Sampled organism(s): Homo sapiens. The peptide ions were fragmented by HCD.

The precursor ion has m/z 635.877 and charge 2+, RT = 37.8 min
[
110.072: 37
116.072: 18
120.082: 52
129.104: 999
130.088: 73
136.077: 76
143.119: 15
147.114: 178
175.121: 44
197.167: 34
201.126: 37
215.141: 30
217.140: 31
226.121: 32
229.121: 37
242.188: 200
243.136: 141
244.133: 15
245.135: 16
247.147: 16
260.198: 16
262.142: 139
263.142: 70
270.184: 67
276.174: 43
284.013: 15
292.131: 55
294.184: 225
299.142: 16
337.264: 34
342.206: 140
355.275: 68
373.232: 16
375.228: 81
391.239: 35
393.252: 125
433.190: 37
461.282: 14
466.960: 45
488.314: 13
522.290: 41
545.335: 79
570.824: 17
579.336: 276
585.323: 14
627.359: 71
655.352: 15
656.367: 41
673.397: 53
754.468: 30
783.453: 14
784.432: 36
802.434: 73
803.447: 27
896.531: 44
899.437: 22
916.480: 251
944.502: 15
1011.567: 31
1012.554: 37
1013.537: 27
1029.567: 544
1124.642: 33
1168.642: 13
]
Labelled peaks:
147.114,y1 +K
262.142,y2 +D
375.228,y3 +L
488.314,y4 +L
545.335,y5 +G
673.397,y6 +Q
802.434,y7 +E
916.480,y8 +N
1029.567,y9 +L
579.336,y10++ +K
242.188,b2 +LK
355.275,b3 +L
783.453,b7
896.531,b8 +L
1124.642,b10 +LD
129.104,y1-H2O
130.088,y1-NH3
244.133,y2-H2O
656.367,y6-NH3
784.432,y7-H2O
1011.567,y9-H2O
570.824,y10-NH3++
337.264,b3-H2O
627.359,parent-NH3++
201.126,LD-CO internal
229.121,LD internal
342.206,LLD internal
ID: LKLNEQGLLDK, probability 0.99
PTMs: none | Calculated monoisotopic mass: 1269.7293 Da | Backbone bonds with an ion: 10 of 10 | Residues whose order the peaks leave open: none